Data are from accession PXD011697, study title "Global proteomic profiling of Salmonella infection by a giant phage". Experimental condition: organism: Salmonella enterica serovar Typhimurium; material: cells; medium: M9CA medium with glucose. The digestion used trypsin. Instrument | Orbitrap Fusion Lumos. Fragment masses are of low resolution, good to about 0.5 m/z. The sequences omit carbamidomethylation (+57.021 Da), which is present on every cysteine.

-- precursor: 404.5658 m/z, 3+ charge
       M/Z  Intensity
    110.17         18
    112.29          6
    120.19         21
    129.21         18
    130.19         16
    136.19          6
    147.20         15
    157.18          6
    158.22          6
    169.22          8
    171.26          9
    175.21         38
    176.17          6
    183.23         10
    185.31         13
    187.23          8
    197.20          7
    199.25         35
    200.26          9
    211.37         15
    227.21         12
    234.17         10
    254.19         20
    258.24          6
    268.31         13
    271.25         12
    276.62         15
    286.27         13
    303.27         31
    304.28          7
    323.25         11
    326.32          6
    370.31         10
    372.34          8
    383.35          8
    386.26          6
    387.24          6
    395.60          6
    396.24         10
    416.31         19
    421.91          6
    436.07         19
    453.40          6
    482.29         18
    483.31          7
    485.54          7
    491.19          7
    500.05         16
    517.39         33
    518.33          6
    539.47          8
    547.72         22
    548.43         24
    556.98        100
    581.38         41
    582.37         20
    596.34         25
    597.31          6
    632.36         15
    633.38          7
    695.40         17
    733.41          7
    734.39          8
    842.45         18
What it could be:
* VNRPLDTLQR: 99%
Modified residues: none
Theoretical neutral mass: 1210.6782 Da
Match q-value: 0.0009
Neutral mass: 1210.676 Da
Identified fragments: {"157.18": "y1-H2O", "158.22": "y1-NH3", "175.21": "y1", "197.20": "b2-NH3", "234.17": "b4 2+", "303.27": "y2", "370.31": "b3", "416.31": "y3", "421.91": "y7 2+", "500.05": "y8 2+", "517.39": "y4", "518.33": "y4 iso1", "556.98": "y9 2+", "632.36": "y5", "633.38": "y5 iso1", "695.40": "b6", "842.45": "y7"}